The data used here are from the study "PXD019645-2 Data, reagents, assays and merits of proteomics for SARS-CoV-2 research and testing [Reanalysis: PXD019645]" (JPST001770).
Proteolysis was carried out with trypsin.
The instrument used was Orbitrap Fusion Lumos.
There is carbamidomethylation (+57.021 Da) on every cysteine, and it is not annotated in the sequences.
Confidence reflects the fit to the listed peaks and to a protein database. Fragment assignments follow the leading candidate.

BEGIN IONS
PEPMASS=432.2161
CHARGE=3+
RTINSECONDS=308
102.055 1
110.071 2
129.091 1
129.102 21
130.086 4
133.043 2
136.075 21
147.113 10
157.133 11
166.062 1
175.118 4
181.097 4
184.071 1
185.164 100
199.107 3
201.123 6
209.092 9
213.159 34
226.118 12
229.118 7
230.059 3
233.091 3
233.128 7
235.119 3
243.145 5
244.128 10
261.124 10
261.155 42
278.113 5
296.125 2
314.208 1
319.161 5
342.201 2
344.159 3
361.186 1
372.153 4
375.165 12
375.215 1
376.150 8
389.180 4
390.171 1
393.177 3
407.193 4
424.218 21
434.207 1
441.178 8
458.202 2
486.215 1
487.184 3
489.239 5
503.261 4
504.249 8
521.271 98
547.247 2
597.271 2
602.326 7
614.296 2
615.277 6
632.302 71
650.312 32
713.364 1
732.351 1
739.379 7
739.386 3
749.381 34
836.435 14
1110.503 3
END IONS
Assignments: 175.118 [y1 +R]; 361.186 [y3 +AD]; 181.097 [y3²⁺]; 489.239 [y4 +Q]; 602.326 [y5 +I]; 739.386 [y6 +H]; 836.435 [y7 +P]; 1110.503 [y9 +CN]; 344.159 [y3-NH3]; 547.247 [y9-NH3²⁺]; 157.133 [a2]; 110.071 [H immonium]; 133.043 [C(cam) immonium]
Candidate peptides:
1. ALCNPHIQADR: fairly confident, 90%
Chemical formula: C53H87N19O17S; Matched intensity: 8%; Precursor neutral mass: 1293.626 Da